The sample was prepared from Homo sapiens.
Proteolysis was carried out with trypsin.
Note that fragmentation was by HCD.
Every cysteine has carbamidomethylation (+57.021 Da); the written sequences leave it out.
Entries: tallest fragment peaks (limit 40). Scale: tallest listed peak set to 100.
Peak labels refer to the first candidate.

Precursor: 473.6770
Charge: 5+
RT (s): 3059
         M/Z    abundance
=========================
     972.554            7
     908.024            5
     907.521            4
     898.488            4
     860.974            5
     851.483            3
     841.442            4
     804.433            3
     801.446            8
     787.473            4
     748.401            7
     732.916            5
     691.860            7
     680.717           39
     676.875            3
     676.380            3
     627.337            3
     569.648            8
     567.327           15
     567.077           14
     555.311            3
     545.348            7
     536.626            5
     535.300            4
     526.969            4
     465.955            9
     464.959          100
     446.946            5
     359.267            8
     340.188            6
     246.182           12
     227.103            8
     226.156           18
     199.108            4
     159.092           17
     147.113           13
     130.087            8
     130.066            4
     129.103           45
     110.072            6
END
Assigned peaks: 110.072: immonium H | 129.103: y1-H2O | 130.087: y1-NH3 | 147.113: y1 | 159.092: immonium W | 246.182: y2 | 340.188: internal PEL | 359.267: y3 | 545.348: y4 | 555.311: y9^2 | 569.648: b15^3 | 676.380: y11^2 | 680.717: y17^3 | 732.916: y12^2 | 787.473: y6 | 801.446: y13^2 | 907.521: y15^2 | 908.024: y15^2+i | 972.554: y8
Best candidate: VPKPELVHLLEHGQELWIVK (near certain, 99%)
Modifications: none
Backbone bonds with an ion: 13 of 19
Protein: Zinc finger protein 550 (ZNF550, Q7Z398)
Location: 55-74